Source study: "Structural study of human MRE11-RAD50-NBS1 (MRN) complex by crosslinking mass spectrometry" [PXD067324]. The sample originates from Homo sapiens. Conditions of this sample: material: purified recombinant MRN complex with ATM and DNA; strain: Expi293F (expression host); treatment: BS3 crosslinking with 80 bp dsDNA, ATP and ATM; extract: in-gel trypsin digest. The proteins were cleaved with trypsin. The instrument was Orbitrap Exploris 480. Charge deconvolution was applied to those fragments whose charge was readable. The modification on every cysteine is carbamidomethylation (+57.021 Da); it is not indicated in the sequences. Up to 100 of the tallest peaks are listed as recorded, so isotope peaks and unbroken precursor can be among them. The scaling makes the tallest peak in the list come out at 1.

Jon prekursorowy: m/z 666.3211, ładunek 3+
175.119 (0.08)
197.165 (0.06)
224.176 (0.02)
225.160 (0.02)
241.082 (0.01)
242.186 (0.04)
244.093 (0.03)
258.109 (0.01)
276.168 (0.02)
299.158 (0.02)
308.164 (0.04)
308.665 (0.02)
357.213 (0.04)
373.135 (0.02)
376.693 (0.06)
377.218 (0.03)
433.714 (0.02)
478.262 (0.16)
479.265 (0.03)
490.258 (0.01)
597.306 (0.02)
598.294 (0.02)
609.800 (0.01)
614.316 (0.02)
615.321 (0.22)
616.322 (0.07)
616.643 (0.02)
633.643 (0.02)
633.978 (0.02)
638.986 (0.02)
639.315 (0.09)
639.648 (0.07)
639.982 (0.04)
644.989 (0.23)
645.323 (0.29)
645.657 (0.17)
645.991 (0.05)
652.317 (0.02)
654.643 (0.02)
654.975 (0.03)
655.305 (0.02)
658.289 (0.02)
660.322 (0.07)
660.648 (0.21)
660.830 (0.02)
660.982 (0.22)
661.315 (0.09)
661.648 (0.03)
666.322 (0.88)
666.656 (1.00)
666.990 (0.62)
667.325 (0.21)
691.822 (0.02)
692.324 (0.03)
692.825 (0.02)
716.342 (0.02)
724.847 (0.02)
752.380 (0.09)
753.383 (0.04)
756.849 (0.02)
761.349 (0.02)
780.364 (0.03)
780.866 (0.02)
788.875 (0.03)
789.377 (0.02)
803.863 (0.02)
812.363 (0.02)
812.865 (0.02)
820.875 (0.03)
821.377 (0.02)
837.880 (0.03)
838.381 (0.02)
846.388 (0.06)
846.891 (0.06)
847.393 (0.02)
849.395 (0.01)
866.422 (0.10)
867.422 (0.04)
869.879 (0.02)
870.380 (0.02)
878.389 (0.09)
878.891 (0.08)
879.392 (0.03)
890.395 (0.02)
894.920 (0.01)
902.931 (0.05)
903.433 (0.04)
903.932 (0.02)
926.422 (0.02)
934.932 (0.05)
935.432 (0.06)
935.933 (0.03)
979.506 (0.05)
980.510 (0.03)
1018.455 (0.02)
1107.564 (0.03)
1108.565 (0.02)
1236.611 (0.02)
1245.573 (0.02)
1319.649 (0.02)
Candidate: KLDQEM[Oxidation]EQLNHHTTTR
Probability correct: 99%
Mods: oxidation on M6 | Formula: C81H133N27O30S | Theoretical neutral mass: 1995.9432 Da | Precursor mass error: -0.9 ppm | Intensity explained: 91% | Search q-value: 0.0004 | Protein: DNA repair protein RAD50 (RAD50, Q92878) | Residues: 520-535 | Neutral mass: 1995.941 Da | Residues whose order the peaks leave open: none
Annotation: [(666.656, "parent³⁺ iso1"), (666.322, "parent³⁺"), (666.990, "parent³⁺ iso2"), (645.323, "parent-CH4SO³⁺ iso1"), (644.989, "parent-CH4SO³⁺"), (660.982, "parent-NH3³⁺ iso1"), (615.321, "y5"), (667.325, "parent³⁺ iso3"), (660.648, "parent-NH3³⁺"), (645.657, "parent-CH4SO³⁺ iso2"), (478.262, "y4"), (866.422, "y7"), (752.380, "y6"), (661.315, "parent-NH3³⁺ iso2"), (878.389, "y14²⁺"), (175.119, "y1"), (878.891, "y14²⁺ iso1"), (616.322, "y5 iso1"), (660.322, "parent-H2O³⁺"), (935.432, "y15²⁺ iso1"), (376.693, "y6²⁺"), (846.891, "y14-CH4SO²⁺ iso1"), (846.388, "y14-CH4SO²⁺"), (934.932, "y15²⁺"), (902.931, "y15-CH4SO²⁺"), (979.506, "y8"), (645.991, "parent-CH4SO³⁺ iso3"), (357.213, "b3"), (308.164, "y5²⁺"), (903.433, "y15-CH4SO²⁺ iso1"), (867.422, "y7 iso1"), (753.383, "y6 iso1"), (242.186, "b2"), (377.218, "y3"), (879.392, "y14²⁺ iso2"), (244.093, "int(DQ)"), (935.933, "y15²⁺ iso2"), (661.648, "parent-NH3³⁺ iso3"), (479.265, "y4 iso1"), (820.875, "y13²⁺"), (692.324, "y11²⁺"), (980.510, "y8 iso1"), (788.875, "y13-CH4SO²⁺"), (1107.564, "y9"), (224.176, "b2-H2O"), (847.393, "y14-CH4SO²⁺ iso2"), (692.825, "y11²⁺ iso1"), (821.377, "y13²⁺ iso1"), (1319.649, "y11-CH4SO"), (1018.455, "b8"), (890.395, "b7"), (724.847, "y12-CH4SO²⁺"), (1245.573, "b10"), (903.932, "y15-CH4SO²⁺ iso2"), (756.849, "y12²⁺"), (433.714, "y7²⁺"), (597.306, "y5-H2O"), (299.158, "y5-H2O²⁺"), (598.294, "y5-NH3"), (373.135, "int(DQE)"), (812.363, "y13-NH3²⁺"), (870.380, "y14-NH3²⁺ iso1"), (761.349, "b6"), (869.879, "y14-NH3²⁺"), (1108.565, "y9 iso1"), (225.160, "b2-NH3"), (812.865, "y13-NH3²⁺ iso1"), (276.168, "y2"), (789.377, "y13-CH4SO²⁺ iso1"), (614.316, "b5"), (1236.611, "y10"), (926.422, "y15-NH3²⁺"), (308.665, "y5²⁺ iso1"), (691.822, "b11²⁺"), (849.395, "y7-NH3"), (609.800, "y10-H2O²⁺"), (490.258, "y8²⁺"), (258.109, "int(QE)")]